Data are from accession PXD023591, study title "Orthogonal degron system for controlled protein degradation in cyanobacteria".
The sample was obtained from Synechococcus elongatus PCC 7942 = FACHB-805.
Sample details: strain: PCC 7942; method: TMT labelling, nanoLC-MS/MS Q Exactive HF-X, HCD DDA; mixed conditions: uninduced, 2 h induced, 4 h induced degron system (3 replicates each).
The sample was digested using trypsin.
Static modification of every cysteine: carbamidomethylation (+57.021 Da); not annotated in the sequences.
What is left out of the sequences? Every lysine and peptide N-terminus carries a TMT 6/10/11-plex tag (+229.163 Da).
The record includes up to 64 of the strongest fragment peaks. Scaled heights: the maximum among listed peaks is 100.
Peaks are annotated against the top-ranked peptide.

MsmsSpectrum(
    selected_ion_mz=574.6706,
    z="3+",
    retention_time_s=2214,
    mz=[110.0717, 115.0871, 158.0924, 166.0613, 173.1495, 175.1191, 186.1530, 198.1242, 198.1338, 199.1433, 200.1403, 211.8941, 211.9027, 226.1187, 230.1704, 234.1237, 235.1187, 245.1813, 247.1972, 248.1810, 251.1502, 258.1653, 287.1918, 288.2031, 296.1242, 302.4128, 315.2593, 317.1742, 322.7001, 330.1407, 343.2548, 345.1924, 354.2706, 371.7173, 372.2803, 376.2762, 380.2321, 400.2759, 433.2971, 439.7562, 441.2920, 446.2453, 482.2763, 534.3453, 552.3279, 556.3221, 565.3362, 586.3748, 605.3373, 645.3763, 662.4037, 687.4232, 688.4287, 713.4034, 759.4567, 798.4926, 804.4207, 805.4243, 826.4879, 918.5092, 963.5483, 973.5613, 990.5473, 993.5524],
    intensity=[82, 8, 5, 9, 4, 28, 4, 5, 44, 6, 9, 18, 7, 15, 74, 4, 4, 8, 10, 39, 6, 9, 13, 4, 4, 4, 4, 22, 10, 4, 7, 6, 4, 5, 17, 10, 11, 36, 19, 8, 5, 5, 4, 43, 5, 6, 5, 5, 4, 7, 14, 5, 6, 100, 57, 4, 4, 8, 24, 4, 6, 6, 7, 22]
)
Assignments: 376.2762 = y(1) | 433.2971 = y(2) | 534.3453 = y(3) | 662.4037 = y(4) | 759.4567 = y(5) | 380.2321 = y(5)++ | 287.1918 = b(1) | 400.2759 = b(2) | 713.4034 = b(5) | 826.4879 = b(6) | 963.5483 = b(7) | 482.2763 = b(7)++ | 645.3763 = y(4)-NH3 | 322.7001 = y(4)-H2O++ | 371.7173 = y(5)-NH3++ | 439.7562 = y(6)-H2O++ | 372.2803 = a(2) | 798.4926 = a(6) | 198.1242 = internal PQ-CO | 226.1187 = internal PQ | 235.1187 = internal HP | 251.1502 = internal IH | 110.0717 = immonium H | 230.1704 = intact tag
Interpretation: GIPTDIHPQTGK (prob. 99%)
Mods: only the fixed ones
Elemental formula: C71[13C]8H130N18[15N]2O22
Intensity explained: 61%
Backbone bonds with an ion: 9 of 11
Observed mass: 1720.990 Da